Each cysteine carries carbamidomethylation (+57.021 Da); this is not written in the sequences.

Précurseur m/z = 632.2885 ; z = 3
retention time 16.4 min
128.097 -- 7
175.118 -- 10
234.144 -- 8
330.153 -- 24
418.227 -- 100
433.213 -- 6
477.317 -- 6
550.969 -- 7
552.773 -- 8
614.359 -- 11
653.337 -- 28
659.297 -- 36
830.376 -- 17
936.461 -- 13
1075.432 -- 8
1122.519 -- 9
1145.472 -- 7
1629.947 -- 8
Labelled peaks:
175.118	y1
330.153	y5²⁺
653.337	b7
659.297	y5
830.376	y7
936.461	b10
1122.519	b12
1145.472	y10
Proposed peptides:
1) DGVRPGAPADEGNPEEER, good
Calculated monoisotopic mass: 1893.8453 Da; Bond coverage: 7 of 17; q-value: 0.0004; Organism: Caenorhabditis elegans; Stretches of unproven order: D1-A7, A9-D10, P14-E17

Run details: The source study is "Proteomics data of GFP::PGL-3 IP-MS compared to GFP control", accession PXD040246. Origin (species): Caenorhabditis elegans. Recorded for this sample: material: embryos; treatment: heat stress (26 °C); extract: GFP-Trap immunoprecipitation. The peptides result from digestion with trypsin. Setup: Orbitrap Exploris 480, HCD.